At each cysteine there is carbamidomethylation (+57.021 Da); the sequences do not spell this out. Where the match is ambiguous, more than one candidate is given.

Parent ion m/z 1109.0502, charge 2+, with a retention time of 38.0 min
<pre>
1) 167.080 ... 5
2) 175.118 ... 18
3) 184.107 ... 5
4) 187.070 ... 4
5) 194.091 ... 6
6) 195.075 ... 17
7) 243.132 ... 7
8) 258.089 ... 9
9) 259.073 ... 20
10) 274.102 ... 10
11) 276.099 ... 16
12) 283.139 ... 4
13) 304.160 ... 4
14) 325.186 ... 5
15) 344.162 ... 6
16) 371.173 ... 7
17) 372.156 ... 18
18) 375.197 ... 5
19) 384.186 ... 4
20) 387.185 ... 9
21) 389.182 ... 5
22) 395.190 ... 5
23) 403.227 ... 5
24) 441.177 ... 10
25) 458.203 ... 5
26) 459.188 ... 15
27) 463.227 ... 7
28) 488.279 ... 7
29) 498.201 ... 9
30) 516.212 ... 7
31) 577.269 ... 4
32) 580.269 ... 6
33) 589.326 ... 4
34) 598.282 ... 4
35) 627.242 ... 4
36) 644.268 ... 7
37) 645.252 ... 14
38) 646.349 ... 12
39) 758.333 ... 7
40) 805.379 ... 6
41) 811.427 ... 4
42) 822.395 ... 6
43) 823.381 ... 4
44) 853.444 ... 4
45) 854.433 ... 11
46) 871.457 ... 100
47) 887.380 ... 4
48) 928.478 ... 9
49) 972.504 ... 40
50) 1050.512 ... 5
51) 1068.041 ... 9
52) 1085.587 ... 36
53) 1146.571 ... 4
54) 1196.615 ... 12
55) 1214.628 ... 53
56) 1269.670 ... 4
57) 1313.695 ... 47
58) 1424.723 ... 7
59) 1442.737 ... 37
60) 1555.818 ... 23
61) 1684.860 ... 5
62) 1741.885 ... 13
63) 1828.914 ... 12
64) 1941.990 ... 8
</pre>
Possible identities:
1. QM[+15.9949]LSGELEVELTPQGTLAER (0.99)
PTMs: oxidation on M2; Theoretical neutral mass: 2216.0995 Da; Intensity explained: 82%; Bonds covered: 17 of 19; Protein: 3-oxoacid CoA-transferase, A subunit (Fjoh_0888, A5FLJ7); Location: 88-107; Order taken from the database: Q1-M2, P13-Q14
Fragment annotation: y1 = 175.12 | int. GE = 187.07 | int. EL = 243.13 | b2-18 = 258.09 | b2-17 = 259.07 | int. SGE = 274.10 | b2 = 276.10 | int. PQG = 283.14 | y2 = 304.16 | b3-64 = 325.19 | b3-18 = 371.17 | b3-17 = 372.16 | y3 = 375.20 | int. TPQG = 384.19 | int. LSGE = 387.19 | b3 = 389.18 | b4-18 = 458.20 | b4-17 = 459.19 | y4 = 488.28 | b5-17 = 516.21 | y5 = 589.33 | b6-64 = 598.28 | b6-18 = 644.27 | b6-17 = 645.25 | y6 = 646.35 | b7-17 = 758.33 | y8-18 = 853.44 | y8-17 = 854.43 | y8 = 871.46 | b8-17 = 887.38 | y9 = 972.50 | y10 = 1085.59 | y11-18 = 1196.62 | y11 = 1214.63 | y12 = 1313.70 | y13-18 = 1424.72 | y13 = 1442.74 | y14 = 1555.82 | y15 = 1684.86 | y16 = 1741.89 | y17 = 1828.91 | y18 = 1941.99

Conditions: The sample was prepared from Flavobacterium johnsoniae UW101. Recorded for this sample: strain: UW101; material: soluble fraction; extract: SDS-PAGE gel bands, trypsin digest. The digest was prepared with trypsin. For these measurements the instrument was Orbitrap Fusion Lumos.